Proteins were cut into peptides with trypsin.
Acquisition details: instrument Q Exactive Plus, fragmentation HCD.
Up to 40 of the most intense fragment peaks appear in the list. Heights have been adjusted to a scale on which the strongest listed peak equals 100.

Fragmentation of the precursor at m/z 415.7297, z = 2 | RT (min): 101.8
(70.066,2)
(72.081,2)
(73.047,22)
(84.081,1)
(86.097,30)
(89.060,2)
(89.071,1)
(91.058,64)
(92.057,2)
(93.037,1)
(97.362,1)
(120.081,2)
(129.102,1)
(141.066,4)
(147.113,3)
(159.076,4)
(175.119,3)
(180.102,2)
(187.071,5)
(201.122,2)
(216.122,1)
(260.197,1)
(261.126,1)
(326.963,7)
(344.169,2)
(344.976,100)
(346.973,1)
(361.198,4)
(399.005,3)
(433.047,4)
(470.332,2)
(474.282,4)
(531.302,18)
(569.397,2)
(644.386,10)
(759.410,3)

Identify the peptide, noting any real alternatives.
ADLGLWR (high, 99%)

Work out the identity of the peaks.
86.097 [imm. L/I] | 159.076 [a2] | 175.119 [y1] | 187.071 [b2] | 344.169 [y2-NH3] | 361.198 [y2] | 474.282 [y3] | 531.302 [y4] | 644.386 [y5] | 759.410 [y6]

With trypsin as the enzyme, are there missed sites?
Zero missed sites.